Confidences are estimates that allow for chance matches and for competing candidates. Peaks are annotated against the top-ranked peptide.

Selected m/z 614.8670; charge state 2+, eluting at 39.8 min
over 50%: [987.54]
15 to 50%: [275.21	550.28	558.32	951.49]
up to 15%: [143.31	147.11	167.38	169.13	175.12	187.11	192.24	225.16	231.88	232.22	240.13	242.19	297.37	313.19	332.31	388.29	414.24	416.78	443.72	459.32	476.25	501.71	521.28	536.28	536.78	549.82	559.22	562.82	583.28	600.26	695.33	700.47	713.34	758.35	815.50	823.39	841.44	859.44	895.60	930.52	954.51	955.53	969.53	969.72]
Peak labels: y_1 +K (147.11), y_2 +K (275.21), y_3 +I (388.29), y_4 +A (459.32), y_6 +LQ (700.47), y_7 +D (815.50), y_8 +D (930.52), y_9 +G (987.54), y_10 2+ +K (558.32), b_2 +LK (242.19), b_4 +GD (414.24), b_8 (841.44), b_9 +I (954.51), y_9-H2O (969.53), y_10-NH3 2+ (549.82), b_2-NH3 (225.16), internal-LQA (313.19)
Best match: LKGDDLQAIKK (confidence 99%)
PTMs: none; Precursor mass error: +0.6 ppm; Cleavages seen: 9 of 10; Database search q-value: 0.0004; From protein: Heterogeneous nuclear ribonucleoprotein C, isoform CRA_a (Hnrnpc, A6KEG3); Protein's organism: Rattus norvegicus; Precursor neutral mass: 1227.719 Da

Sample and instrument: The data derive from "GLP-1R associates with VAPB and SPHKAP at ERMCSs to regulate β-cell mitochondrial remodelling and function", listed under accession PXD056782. The sample was sourced from Rattus norvegicus. The study asks how the activated GLP-1 receptor in pancreatic beta cells links to mitochondrial remodelling. Anti-FLAG co-immunoprecipitates from rat INS-1 832/3 cells stably expressing SNAP/FLAG-tagged human GLP-1R were analysed by label-free LC-MS/MS to define receptor interactors under vehicle versus brief agonist stimulation. Experimental condition: material: beta cell line (insulinoma cells); extract: anti-FLAG co-immunoprecipitate, on-bead tryptic digest. The enzyme used for digestion was trypsin. The mass spectrometer used was Q Exactive, with HCD as the fragmentation method.